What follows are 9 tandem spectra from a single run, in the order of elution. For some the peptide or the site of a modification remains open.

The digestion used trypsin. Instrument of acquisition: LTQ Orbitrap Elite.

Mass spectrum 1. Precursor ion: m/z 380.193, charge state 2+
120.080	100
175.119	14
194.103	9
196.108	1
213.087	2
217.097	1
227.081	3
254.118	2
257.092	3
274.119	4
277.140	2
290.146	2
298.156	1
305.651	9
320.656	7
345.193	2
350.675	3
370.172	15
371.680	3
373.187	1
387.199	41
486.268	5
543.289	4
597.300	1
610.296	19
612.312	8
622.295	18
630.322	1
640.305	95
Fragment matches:
m/z 175.119: y1 +R
m/z 290.146: y2 +D
m/z 387.199: y3 +P
m/z 486.268: y4 +V
m/z 543.289: y5 +G
m/z 612.312: y6 +S(-h2o)
m/z 217.097: b2 +FS(-h2o)
m/z 274.119: b3 +G
m/z 373.187: b4 +V
m/z 370.172: y3-NH3
m/z 345.193: a4
m/z 371.680: parent-NH3++
m/z 213.087: internal PD
m/z 120.080: immonium F
Ranking:
#1 FS(-h2o)GVPDR (confidence 0.80)
#2 something unlisted (confidence 0.20)
Precursor neutral mass: 758.371 Da

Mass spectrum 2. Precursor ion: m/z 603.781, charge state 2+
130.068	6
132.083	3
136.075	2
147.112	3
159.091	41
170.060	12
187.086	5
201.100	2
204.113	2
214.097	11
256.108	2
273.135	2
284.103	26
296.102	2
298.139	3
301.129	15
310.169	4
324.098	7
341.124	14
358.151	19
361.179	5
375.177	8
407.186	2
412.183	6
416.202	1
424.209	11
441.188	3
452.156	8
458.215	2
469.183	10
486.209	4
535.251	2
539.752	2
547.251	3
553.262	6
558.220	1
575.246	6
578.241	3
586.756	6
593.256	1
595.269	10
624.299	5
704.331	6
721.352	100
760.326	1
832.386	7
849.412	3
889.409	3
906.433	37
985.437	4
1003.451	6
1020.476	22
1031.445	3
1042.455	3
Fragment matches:
m/z 147.112: y1 +K
m/z 553.262: y4 +ENY
m/z 624.299: y5 +A
m/z 721.352: y6 +P
m/z 361.179: y6++
m/z 849.412: y7 +Q
m/z 906.433: y8 +G
m/z 1020.476: y9 +N
m/z 301.129: b2 +WN
m/z 358.151: b3 +G
m/z 486.209: b4 +Q
m/z 535.251: y4-H2O
m/z 704.331: y6-NH3
m/z 832.386: y7-NH3
m/z 416.202: y7-H2O++
m/z 889.409: y8-NH3
m/z 1003.451: y9-NH3
m/z 284.103: b2-NH3
m/z 341.124: b3-NH3
m/z 469.183: b4-NH3
m/z 273.135: a2
m/z 458.215: a4
m/z 595.269: parent-NH3++
m/z 298.139: internal PAE
m/z 412.183: internal PAEN
m/z 575.246: internal PAENY
m/z 136.075: immonium Y
m/z 159.091: immonium W
Ranking:
#1 WNGQPAENYK (confidence 0.99)
Elemental formula: C54H75N15O17
Precursor neutral mass: 1205.547 Da

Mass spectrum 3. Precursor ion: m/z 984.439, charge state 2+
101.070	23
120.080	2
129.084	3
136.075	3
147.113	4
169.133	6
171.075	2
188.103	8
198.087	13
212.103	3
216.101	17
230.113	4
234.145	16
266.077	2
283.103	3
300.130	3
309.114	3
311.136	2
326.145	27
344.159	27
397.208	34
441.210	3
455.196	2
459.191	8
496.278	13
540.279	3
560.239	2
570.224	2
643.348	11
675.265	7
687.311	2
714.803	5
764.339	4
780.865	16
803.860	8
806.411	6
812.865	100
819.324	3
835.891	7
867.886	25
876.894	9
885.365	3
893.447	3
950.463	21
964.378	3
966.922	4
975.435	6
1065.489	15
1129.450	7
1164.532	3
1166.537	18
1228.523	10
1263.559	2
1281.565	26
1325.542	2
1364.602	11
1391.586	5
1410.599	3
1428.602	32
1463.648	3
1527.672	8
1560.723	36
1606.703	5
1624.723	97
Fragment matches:
m/z 147.113: y1 +K
m/z 234.145: y2 +S
m/z 397.208: y3 +Y
m/z 496.278: y4 +V
m/z 643.348: y5 +F
m/z 806.411: y6 +Y
m/z 893.447: y7 +S
m/z 950.463: y8 +G
m/z 1065.489: y9 +D
m/z 1166.537: y10 +T
m/z 1281.565: y11 +D
m/z 1428.602: y12 +M(ox)
m/z 714.803: y12++
m/z 1527.672: y13 +V
m/z 764.339: y13++
m/z 1624.723: y14 +P
m/z 812.865: y14++
m/z 876.894: y15++ +Q
m/z 216.101: b2 +NT
m/z 344.159: b3 +Q
m/z 441.210: b4 +P
m/z 540.279: b5 +V
m/z 687.311: b6 +M(ox)
m/z 1325.542: b12
m/z 1263.559: y11-H2O
m/z 1364.602: y12-CH4SO
m/z 1410.599: y12-H2O
m/z 1560.723: y14-CH4SO
m/z 1606.703: y14-H2O
m/z 780.865: y14-CH4SO++
m/z 803.860: y14-H2O++
m/z 867.886: y15-H2O++
m/z 198.087: b2-H2O
m/z 326.145: b3-H2O
m/z 188.103: a2
m/z 975.435: parent-H2O++
m/z 212.103: internal TQ-H2O
m/z 230.113: internal TQ
m/z 455.196: internal GSYF
m/z 459.191: internal PVM(ox)D
m/z 560.239: internal PVM(ox)DT
m/z 675.265: internal PVM(ox)DTD
m/z 101.070: immonium Q
m/z 120.080: immonium F
m/z 136.075: immonium Y
Ranking:
#1 NTQPVM(ox)DTDGSYFVYSK (confidence 0.75)
#2 something unlisted (confidence 0.25)
Precursor neutral mass: 1966.863 Da

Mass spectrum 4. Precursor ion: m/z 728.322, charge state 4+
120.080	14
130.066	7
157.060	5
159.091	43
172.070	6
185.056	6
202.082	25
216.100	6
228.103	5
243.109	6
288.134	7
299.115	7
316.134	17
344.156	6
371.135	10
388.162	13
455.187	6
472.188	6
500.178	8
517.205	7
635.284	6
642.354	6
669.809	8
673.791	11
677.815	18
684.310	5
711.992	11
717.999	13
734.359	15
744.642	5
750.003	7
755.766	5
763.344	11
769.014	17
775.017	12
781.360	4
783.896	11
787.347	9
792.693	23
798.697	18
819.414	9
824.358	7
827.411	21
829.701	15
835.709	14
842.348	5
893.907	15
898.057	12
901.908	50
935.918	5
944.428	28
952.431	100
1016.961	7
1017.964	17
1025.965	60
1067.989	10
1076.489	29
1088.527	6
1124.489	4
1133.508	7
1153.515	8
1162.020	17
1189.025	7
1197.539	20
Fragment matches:
m/z 781.360: y6
m/z 1088.527: y9 +GLH
m/z 677.815: y11++ +HE
m/z 734.359: y12++ +L
m/z 783.896: y13++ +V
m/z 827.411: y14++ +S
m/z 901.908: y15++ +C(mmts)
m/z 952.431: y16++ +T
m/z 635.284: y16+++
m/z 1025.965: y17++ +F
m/z 684.310: y17+++
m/z 1076.489: y18++ +T
m/z 717.999: y18+++
m/z 1133.508: y19++ +N
m/z 1162.020: y20++ +G
m/z 775.017: y20+++
m/z 1197.539: y21++ +A
m/z 798.697: y21+++
m/z 202.082: b2 +SN
m/z 388.162: b3 +W
m/z 517.205: b4 +E
m/z 130.066: y2-NH3++
m/z 763.344: y6-H2O
m/z 1016.961: y17-H2O++
m/z 1153.515: y20-NH3++
m/z 1189.025: y21-NH3++
m/z 185.056: b2-NH3
m/z 371.135: b3-NH3
m/z 500.178: b4-NH3
m/z 842.348: b8-H2O
m/z 216.100: internal NT
m/z 243.109: internal AGN
m/z 344.156: internal AGNT
m/z 120.080: immonium F
m/z 159.091: immonium W
Ranking:
#1 SNWEAGNTFTC(mmts)SVLHEGLHNH(ox)HTEK (confidence 0.20)
#2 SNWEAGNTFTC(mmts)SVLHEGLHNHH(ox)TEK (confidence 0.20)
#3 something unlisted (confidence 0.60)
The fragments leave the site open.
Precursor neutral mass: 2909.259 Da

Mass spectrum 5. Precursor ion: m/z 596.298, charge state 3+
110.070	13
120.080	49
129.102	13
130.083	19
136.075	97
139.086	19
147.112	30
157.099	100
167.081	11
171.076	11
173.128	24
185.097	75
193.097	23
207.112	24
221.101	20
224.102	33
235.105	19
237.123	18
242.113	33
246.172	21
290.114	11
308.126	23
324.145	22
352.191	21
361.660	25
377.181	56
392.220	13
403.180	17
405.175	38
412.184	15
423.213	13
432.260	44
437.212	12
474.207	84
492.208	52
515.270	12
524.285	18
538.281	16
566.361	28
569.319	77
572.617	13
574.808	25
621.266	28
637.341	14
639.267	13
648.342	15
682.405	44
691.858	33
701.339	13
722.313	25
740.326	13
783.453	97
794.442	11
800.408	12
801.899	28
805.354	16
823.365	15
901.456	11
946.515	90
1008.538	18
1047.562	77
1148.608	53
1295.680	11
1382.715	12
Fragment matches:
m/z 147.112: y1 +K
m/z 432.260: y3 +WV
m/z 569.319: y4 +H
m/z 129.102: y1-H2O
m/z 110.070: immonium H
m/z 120.080: immonium F
Ranking:
#1 ASGFTFTNFLMHWVK at M+1 (confidence 0.60)
#2 something unlisted (confidence 0.40)
Precursor neutral mass: 1785.872 Da (M+1 peak)

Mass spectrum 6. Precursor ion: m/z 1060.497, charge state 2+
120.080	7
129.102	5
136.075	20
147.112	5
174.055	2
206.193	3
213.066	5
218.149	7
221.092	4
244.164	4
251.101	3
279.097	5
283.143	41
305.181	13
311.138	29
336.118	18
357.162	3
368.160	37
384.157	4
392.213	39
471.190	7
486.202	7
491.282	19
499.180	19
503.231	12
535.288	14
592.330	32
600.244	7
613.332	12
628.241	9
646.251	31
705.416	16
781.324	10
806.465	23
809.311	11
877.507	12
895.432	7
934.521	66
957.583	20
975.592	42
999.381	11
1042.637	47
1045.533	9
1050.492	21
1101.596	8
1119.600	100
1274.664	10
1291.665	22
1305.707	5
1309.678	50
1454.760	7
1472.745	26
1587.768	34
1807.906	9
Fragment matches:
m/z 147.112: y1 +K
m/z 218.149: y2 +A
m/z 305.181: y3 +S
m/z 392.213: y4 +S
m/z 491.282: y5 +V
m/z 592.330: y6 +T
m/z 705.416: y7 +L
m/z 806.465: y8 +T
m/z 129.102: y1-H2O
m/z 1050.492: parent-H2O++
m/z 120.080: immonium F
m/z 136.075: immonium Y
Ranking:
#1 GHYFDYWGQGTTLTVSSAK at M+2 (confidence 0.50)
#2 GHYFDYWGQ(deam)GTTLTVSSAK at M+1 (confidence 0.35)
#3 something unlisted (confidence 0.15)
The extra dalton could be deamidation or an isotope peak.
Precursor neutral mass: 2118.979 Da (M+2 peak)

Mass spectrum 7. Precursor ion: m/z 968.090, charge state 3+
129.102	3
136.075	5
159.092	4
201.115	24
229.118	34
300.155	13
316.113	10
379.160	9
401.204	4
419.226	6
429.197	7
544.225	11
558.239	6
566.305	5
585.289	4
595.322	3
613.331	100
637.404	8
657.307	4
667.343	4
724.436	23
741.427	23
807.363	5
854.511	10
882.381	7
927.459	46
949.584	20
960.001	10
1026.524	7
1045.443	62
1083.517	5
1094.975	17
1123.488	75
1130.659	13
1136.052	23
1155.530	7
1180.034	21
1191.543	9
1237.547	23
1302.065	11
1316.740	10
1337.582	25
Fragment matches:
m/z 419.226: y5
m/z 667.343: y7 +TF
m/z 927.459: y9 +PY
m/z 1180.034: y21++
m/z 1237.547: y22++ +D
m/z 1302.065: y23++ +E
m/z 1337.582: y24++ +A
m/z 229.118: b2 +VE
m/z 300.155: b3 +A
m/z 429.197: b4 +E
m/z 544.225: b5 +D
m/z 129.102: y1-H2O
m/z 401.204: a4
m/z 316.113: internal AED
m/z 136.075: immonium Y
Ranking:
#1 VEAEDVGVYYC(mmts)AHNLELPYTFGGGTK plus an aluminium ion in place of three protons (+23.958 Da), site not determined (confidence 0.40)
#2 something unlisted (confidence 0.60)
Precursor neutral mass: 2901.248 Da

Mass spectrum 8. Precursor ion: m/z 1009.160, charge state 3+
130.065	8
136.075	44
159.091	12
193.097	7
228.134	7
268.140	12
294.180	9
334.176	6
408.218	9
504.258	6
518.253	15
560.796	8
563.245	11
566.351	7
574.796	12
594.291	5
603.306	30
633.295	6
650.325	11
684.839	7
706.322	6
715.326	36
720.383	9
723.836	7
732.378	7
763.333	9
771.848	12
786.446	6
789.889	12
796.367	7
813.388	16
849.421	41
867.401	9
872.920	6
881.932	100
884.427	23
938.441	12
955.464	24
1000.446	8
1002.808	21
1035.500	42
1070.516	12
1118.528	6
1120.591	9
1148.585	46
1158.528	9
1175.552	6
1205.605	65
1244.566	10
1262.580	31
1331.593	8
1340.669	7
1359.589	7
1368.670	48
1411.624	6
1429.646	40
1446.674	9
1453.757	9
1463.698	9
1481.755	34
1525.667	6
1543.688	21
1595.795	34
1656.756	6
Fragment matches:
m/z 294.180: y2 +FK
m/z 268.140: b2 +Q(-nh3)R
m/z 720.383: b7
m/z 849.421: b8 +E
m/z 1035.500: b9 +W
m/z 518.253: b9++
m/z 1148.585: b10 +I
m/z 574.796: b10++
m/z 1205.605: b11 +G
m/z 603.306: b11++
m/z 1120.591: a10
m/z 136.075: immonium Y
m/z 159.091: immonium W
Ranking:
#1 Q(-nh3)RPGQGLEWIGRIAPGSGSTYYNEMFK (confidence 0.25)
#2 QRPGQ(-nh3)GLEWIGRIAPGSGSTYYNEMFK (confidence 0.10)
#3 something unlisted (confidence 0.65)
The fragments leave the site open.
Precursor neutral mass: 3024.458 Da

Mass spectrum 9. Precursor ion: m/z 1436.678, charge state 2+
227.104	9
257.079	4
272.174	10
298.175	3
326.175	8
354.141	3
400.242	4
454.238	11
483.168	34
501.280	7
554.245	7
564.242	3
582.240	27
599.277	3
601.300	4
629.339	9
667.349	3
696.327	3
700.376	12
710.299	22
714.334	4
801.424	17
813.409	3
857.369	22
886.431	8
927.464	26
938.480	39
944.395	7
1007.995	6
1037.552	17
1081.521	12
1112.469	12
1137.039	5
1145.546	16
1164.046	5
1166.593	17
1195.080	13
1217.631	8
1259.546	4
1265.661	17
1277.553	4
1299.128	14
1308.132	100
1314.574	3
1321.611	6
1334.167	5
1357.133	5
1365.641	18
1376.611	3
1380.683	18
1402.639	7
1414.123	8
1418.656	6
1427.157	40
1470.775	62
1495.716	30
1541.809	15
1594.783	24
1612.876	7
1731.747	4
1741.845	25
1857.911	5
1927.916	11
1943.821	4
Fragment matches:
m/z 1380.683: y10
m/z 1495.716: y11 +D
m/z 1731.747: y13 +SC(mmts)
m/z 1376.611: b12
m/z 857.369: y13-H2O++
m/z 1427.157: parent-H2O++
Ranking:
#1 MLPHSVFSQLSC(mmts)DTLFYVFYYHK at M+1 (confidence 0.15)
#2 MAIKGQLATC(mmts)PDTGQHQGQIPC(mmts)TQPR at M+1 (confidence 0.15)
#3 something unlisted (confidence 0.70)
The fragments do not clearly separate these candidates.
Precursor neutral mass: 2871.341 Da (M+1 peak)